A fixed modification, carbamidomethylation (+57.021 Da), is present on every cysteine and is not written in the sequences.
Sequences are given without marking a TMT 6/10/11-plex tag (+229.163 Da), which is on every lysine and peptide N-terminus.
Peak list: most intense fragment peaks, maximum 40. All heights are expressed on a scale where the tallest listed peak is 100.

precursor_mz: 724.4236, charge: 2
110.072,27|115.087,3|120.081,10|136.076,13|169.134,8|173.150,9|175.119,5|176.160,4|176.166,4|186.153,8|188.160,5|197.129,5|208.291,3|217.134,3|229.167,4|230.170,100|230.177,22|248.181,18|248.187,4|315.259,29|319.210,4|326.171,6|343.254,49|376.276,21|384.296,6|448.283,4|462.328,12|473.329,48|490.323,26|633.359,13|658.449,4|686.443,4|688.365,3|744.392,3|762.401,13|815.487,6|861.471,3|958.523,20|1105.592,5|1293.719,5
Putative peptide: LFPVECPK [99%]
Mods: only the fixed ones; Elemental formula: C62[13C]8H112N12[15N]2O16S; Bonds covered: 7 of 7; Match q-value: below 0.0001; Organism: Homo sapiens; Neutral mass: 1446.833 Da; Residues the ladder does not order: none
Assigned peaks: 120.081 = Imm-F, 169.134 = int. PV-CO, 197.129 = int. PV, 230.170 = tag ion, 315.259 = a1, 326.171 = int. PVE, 343.254 = b1, 376.276 = y1, 462.328 = a2, 473.329 = y2, 490.323 = b2, 633.359 = y3, 658.449 = a4, 686.443 = b4, 744.392 = y4-H2O, 762.401 = y4, 815.487 = b5, 861.471 = y5, 958.523 = y6, 1105.592 = y7

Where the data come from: Taxonomy: Homo sapiens. Recorded for this sample: run type: fraction series; material: cells; fraction: 6. Protein digestion was performed with trypsin. MS instrument: Q Exactive HF | fragmentation: HCD.